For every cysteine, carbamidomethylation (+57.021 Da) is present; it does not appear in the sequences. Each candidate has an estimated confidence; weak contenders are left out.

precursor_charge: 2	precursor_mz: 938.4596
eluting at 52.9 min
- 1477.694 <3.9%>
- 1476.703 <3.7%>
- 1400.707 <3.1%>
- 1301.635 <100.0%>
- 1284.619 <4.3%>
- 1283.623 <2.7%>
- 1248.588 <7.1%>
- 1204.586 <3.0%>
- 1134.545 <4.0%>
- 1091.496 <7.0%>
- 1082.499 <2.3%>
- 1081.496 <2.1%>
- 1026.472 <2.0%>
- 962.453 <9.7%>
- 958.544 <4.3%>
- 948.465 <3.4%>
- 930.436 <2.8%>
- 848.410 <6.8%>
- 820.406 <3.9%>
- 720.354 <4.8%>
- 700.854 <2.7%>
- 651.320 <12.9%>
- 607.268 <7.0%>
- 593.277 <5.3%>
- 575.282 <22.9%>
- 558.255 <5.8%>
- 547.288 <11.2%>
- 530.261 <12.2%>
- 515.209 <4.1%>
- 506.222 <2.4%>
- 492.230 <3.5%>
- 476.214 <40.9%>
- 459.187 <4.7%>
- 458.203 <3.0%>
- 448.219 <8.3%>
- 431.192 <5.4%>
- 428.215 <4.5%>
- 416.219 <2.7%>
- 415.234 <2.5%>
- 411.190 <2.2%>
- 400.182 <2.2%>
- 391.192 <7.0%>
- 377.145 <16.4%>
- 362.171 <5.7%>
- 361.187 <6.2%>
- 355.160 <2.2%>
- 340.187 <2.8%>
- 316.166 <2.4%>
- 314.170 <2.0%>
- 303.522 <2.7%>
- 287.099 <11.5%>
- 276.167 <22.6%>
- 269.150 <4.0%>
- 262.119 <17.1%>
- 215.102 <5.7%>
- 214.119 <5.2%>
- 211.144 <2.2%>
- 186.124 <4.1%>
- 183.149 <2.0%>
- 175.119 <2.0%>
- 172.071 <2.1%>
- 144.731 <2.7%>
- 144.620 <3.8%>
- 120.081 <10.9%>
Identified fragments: 120.081 F immonium; 172.071 int. NG; 175.119 y1; 183.149 int. PL-CO; 186.124 int. NV-CO; 211.144 int. PL; 214.119 int. NV; 215.102 b2; 262.119 int. FN; 276.167 y2; 340.187 int. PLE; 361.187 int. FNV; 362.171 b3; 377.145 int. DFN; 391.192 y3; 448.219 a4; 458.203 b4-H2O; 459.187 b4-NH3; 476.214 b4; 506.222 y4; 547.288 a5; 558.255 b5-NH3; 575.282 b5; 607.268 y5; 651.320 y12 2+; 700.854 y13 2+; 720.354 y6; 848.410 y8; 962.453 y9; 1091.496 y10; 1204.586 y11; 1283.623 y12-H2O; 1301.635 y12; 1400.707 y13
Putative IDs: {"VDFNVPLENGAITDDTR": "secure, 99%"}
PTMs: none
Source protein: Phosphoglycerate kinase (pgk, A0A3D9I6U9)
Observed mass: 1874.905 Da
Stretches of unproven order: V1-D2, G10-A11

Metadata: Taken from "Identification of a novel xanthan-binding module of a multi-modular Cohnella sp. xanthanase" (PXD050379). The origin of the sample is Cohnella sp. Conditions of this sample: strain: 56 VKM B-36720; genome: JAZDQE000000000; material: culture supernatant (secretome); extract: in-gel tryptic digest. Digestion of the proteins employed trypsin. Mass spectrometer Q Exactive HF, fragmentation HCD.